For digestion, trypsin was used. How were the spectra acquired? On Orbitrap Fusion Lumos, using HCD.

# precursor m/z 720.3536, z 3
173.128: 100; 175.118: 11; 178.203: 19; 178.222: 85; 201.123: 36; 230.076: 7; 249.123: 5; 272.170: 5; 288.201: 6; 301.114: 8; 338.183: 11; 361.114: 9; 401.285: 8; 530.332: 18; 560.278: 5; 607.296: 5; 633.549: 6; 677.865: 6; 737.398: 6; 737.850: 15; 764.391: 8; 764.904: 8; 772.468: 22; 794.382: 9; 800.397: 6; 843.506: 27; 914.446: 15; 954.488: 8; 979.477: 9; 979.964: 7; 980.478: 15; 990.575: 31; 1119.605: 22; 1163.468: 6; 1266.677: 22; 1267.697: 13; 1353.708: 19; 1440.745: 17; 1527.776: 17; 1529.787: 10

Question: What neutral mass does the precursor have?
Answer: From (m/z − 1.00728) × 3 we get 2158.039 Da.

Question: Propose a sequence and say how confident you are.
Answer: SLMDNASSSFEFAK(gg)ELIR
Confidence: 0.99

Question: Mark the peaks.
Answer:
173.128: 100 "a2"; 175.118: 11 "y1"; 178.203: 19 "none"; 178.222: 85 "none"; 201.123: 36 "b2"; 230.076: 7 "internal DN"; 249.123: 5 "none"; 272.170: 5 "none"; 288.201: 6 "y2"; 301.114: 8 "internal DNA"; 338.183: 11 "none"; 361.114: 9 "internal MDN"; 401.285: 8 "y3"; 530.332: 18 "y4"; 560.278: 5 "none"; 607.296: 5 "none"; 633.549: 6 "none"; 677.865: 6 "none"; 737.398: 6 "none"; 737.850: 15 "none"; 764.391: 8 "y12++"; 764.904: 8 "none"; 772.468: 22 "y5"; 794.382: 9 "none"; 800.397: 6 "none"; 843.506: 27 "y6"; 914.446: 15 "y15++"; 954.488: 8 "none"; 979.477: 9 "none"; 979.964: 7 "y16++"; 980.478: 15 "none"; 990.575: 31 "y7"; 1119.605: 22 "y8"; 1163.468: 6 "none"; 1266.677: 22 "y9"; 1267.697: 13 "none"; 1353.708: 19 "y10"; 1440.745: 17 "y11"; 1527.776: 17 "y12"; 1529.787: 10 "none"

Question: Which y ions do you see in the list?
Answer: y1, y2, y3, y4, y5, y6, y7, y8, y9, y10, y11, y12, y15 and y16.

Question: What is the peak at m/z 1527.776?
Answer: That peak, m/z 1527.776, is y12: the last 12 residues (SSSFEFAKELIR), charge 1+.